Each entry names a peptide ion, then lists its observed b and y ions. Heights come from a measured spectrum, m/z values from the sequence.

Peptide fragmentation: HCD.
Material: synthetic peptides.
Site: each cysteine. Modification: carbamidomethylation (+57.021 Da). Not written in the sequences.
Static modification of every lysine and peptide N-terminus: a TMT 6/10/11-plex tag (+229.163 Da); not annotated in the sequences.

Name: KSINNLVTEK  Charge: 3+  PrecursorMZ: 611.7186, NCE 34
294.22 5 b1^2
303.69 3 y3^2
337.73 14 b2^2
376.28 26 y1
394.28 20 b3^2
451.30 28 b4^2
505.32 16 y2
508.32 100 b5^2
564.86 87 b6^2
606.37 72 y3
614.39 34 b7^2
664.92 5 b8^2
705.43 18 y4
729.44 3 b9^2
818.52 3 y5

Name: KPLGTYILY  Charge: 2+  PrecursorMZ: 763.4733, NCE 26
295.17 4 y2
478.32 4 b5^2
559.85 33 b6^2
587.43 8 b1
616.39 89 b7^2
672.94 100 b8^2
939.52 4 y8
955.63 2 b5
1118.70 5 b6
1231.78 6 b7

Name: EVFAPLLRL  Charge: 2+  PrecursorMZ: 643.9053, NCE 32
132.10 2 y1
288.20 8 y2
359.21 64 b1
401.29 4 y3
458.28 43 b2
578.36 95 b8^2
605.35 34 b3
611.42 26 y5
676.39 100 b4
682.46 21 y6
773.44 3 b5
829.53 42 y7
886.52 44 b6
928.60 47 y8
999.61 18 b7

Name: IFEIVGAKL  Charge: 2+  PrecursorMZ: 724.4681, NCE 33
132.10 3 y1
343.25 73 b1
489.36 14 y2
490.32 24 b2
560.40 13 y3
617.42 59 y4
619.37 56 b3
658.92 100 b8^2
716.49 55 y5
732.45 50 b4
829.57 34 y6
831.52 35 b5
888.54 8 b6
958.61 25 y7
959.58 15 b7
1105.68 68 y8

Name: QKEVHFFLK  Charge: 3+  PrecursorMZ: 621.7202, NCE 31
120.08 4 immonium F
376.28 31 y1
422.77 33 b3^2
460.78 23 y5^2
472.30 41 b4^2
489.36 23 y2
510.32 6 y6^2
540.83 100 b5^2
614.37 60 b6^2
636.43 55 y3
687.90 29 b7^2
744.44 15 b8^2
753.47 14 y8^2
783.50 54 y4
844.53 22 b3
920.56 24 y5
943.60 14 b4
1019.62 6 y6
1080.66 5 b5

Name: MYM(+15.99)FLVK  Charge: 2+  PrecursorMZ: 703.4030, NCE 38
361.21 95 b1
376.28 100 y1
475.34 52 y2
524.27 48 b2
588.43 33 y3
735.50 29 y4
818.38 7 b4
882.53 2 y5
931.46 7 b5
1030.53 4 b6
1045.60 2 y6

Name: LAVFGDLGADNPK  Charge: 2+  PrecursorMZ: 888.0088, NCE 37
343.25 50 b1
376.28 28 y1
414.29 82 b2
473.33 100 y2
513.36 59 b3
587.37 53 y3
660.43 20 b4
702.40 10 y4
717.45 7 b5
773.44 6 y5
830.46 14 y6
832.48 49 b6
943.54 17 y7
945.56 9 b7
1002.58 8 b8
1058.57 3 y8
1073.62 5 b9
1115.59 10 y9
1188.65 19 b10
1262.66 12 y10
1302.69 10 b11
1361.73 4 y11
1432.76 6 y12

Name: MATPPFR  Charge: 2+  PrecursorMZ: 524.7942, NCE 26
175.12 100 y1
361.21 33 b1
419.24 2 y3
432.25 22 b2
533.30 90 b3
617.34 8 y5
630.35 2 b4
688.38 21 y6
874.47 20 b6

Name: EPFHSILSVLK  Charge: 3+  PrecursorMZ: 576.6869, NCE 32
359.21 6 b1
370.70 34 b4^2
376.28 33 y1
414.22 100 b5^2
456.27 2 b2
470.76 31 b6^2
489.36 51 y2
527.30 31 b7^2
563.36 2 y8^2
570.82 13 b8^2
588.43 25 y3
603.33 24 b3
620.35 3 b9^2
675.46 69 y4
676.89 2 b10^2
740.39 6 b4
788.54 46 y5
827.42 4 b5
901.63 10 y6
940.51 2 b6
988.66 8 y7